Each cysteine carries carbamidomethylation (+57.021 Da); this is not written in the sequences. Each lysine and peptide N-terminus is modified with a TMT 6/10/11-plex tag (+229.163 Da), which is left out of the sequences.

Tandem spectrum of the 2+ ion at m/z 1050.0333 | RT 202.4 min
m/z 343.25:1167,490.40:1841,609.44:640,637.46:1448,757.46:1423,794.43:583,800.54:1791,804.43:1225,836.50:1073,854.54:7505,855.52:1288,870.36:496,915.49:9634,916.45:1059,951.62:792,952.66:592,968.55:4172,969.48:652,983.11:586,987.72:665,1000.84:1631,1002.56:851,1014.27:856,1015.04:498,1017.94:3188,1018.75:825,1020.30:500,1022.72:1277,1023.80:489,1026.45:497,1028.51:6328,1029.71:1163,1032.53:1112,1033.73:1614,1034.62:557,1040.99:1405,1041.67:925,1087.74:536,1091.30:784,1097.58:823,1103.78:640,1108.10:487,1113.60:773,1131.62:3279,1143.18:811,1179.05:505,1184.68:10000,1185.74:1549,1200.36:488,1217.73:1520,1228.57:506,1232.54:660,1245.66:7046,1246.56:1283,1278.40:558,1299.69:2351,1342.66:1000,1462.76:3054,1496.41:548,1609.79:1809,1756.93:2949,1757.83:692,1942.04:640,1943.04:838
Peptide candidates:
1. IFFYDSENPPGSEVLR, 0.99
Modifications: only the fixed ones | Formula: C94[13C]4H144N21[15N]O29 | Calculated mass: 2098.0574 Da | Protein: Serum paraoxonase/arylesterase 1 (Pon1, P55159) | Residues: 291-306 | Species: Rattus norvegicus | Precursor neutral mass: 2098.052 Da | Order not fixed by the main ion series: P10-R16
Fragment assignments:
m/z 343.25:1167 b1,490.40:1841 b2,609.44:640 a3,637.46:1448 b3,757.46:1423 y7,794.43:583 unknown,800.54:1791 b4,804.43:1225 unknown,836.50:1073 y8-H2O,854.54:7505 y8,855.52:1288 y8 13C,870.36:496 unknown,915.49:9634 b5,916.45:1059 b5 13C,951.62:792 y9-NH3,952.66:592 y9-NH3 13C,968.55:4172 y9,969.48:652 y9 13C,983.11:586 unknown,987.72:665 unknown,1000.84:1631 unknown,1002.56:851 b6,1014.27:856 unknown,1015.04:498 unknown,1017.94:3188 unknown,1018.75:825 unknown,1020.30:500 unknown,1022.72:1277 unknown,1023.80:489 unknown,1026.45:497 unknown,1028.51:6328 unknown,1029.71:1163 unknown,1032.53:1112 unknown,1033.73:1614 unknown,1034.62:557 unknown,1040.99:1405 parent-H2O²⁺,1041.67:925 unknown,1087.74:536 unknown,1091.30:784 unknown,1097.58:823 y10,1103.78:640 unknown,1108.10:487 unknown,1113.60:773 b7-H2O,1131.62:3279 b7,1143.18:811 unknown,1179.05:505 unknown,1184.68:10000 y11,1185.74:1549 y11 13C,1200.36:488 unknown,1217.73:1520 a8,1228.57:506 b8-NH3,1232.54:660 unknown,1245.66:7046 b8,1246.56:1283 b8 13C,1278.40:558 unknown,1299.69:2351 y12,1342.66:1000 b9,1462.76:3054 y13,1496.41:548 unknown,1609.79:1809 y14,1756.93:2949 y15,1757.83:692 y15 13C,1942.04:640 unknown,1943.04:838 unknown

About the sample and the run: Sample species: Rattus norvegicus. Sample details: strain: Han Wistar (RjHan:WI); time: 12 weeks on diet; diet: CDAA and CSAA animals mixed in one TMT plex. Proteolysis: trypsin. Instrument used: Orbitrap Fusion Lumos. Fragmentation used: CID. Fragment tolerance: 0.5 m/z.